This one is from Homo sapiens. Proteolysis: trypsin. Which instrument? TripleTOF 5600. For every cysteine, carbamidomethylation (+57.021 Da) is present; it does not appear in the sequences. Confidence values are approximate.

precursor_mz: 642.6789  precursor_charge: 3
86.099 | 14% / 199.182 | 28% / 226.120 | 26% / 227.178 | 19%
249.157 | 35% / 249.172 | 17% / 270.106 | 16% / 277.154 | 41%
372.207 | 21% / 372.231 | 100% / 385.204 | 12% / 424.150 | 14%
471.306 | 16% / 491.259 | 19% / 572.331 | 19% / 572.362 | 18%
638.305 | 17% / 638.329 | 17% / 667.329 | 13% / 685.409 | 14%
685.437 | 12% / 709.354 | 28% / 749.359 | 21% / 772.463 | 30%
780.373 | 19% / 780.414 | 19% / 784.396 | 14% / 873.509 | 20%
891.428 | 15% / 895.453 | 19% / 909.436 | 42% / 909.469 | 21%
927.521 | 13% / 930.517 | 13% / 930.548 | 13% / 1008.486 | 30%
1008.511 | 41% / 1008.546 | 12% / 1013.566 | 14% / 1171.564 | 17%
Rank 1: LLNGPGDVETGTSITVPQK
Est. probability: 99%
Chemical formula: C83H140N22O30
Calculated monoisotopic mass: 1925.0106 Da
Precursor mass error: +2.2 ppm
Intensity explained: 35%
Organism: Homo sapiens
Measured neutral mass: 1925.015 Da
Order not shown by the fragments: N3-D7, V8-E9, T15-V16, P17-K19
Peak identities: immonium L/I 86.099, a2 199.182, b2 227.178, y3 372.231, y5 572.331, b7 667.329, y6 685.437, y7 772.463, y16-H2O^2 784.396, y8 873.509, b9 895.453, y9 930.517, y10-H2O 1013.566